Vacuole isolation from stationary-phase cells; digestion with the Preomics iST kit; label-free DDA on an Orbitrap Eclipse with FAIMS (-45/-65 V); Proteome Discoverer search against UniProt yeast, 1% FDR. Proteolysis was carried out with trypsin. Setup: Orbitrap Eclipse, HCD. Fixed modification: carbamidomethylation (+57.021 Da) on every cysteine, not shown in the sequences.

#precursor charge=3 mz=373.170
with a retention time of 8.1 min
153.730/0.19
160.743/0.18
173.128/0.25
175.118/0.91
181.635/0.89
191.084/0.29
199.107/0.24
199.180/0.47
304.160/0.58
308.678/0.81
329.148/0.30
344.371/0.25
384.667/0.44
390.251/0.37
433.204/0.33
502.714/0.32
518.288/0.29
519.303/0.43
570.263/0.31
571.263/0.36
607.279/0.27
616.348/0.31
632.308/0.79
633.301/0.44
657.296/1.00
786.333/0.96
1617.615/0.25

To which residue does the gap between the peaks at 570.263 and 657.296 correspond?
The match is serine (S): gap 87.033, residue mass 87.032.

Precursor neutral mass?
Applying (m/z − 1.00728) × 3 yields 1116.488 Da.

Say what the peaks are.
y1 +R at 175.118 | y2 +E at 304.160 | y3 +E at 433.204 | y4 +H at 570.263 | y5 +S at 657.296 | y5 2+ at 329.148 | y6 +E at 786.333 | y8 2+ +SM at 502.714 | y6-H2O 2+ at 384.667 | a2 at 173.128

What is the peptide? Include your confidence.
LSMESHEER, probability 0.99

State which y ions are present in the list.
y1, y2, y3, y4, y5, y6 and y8.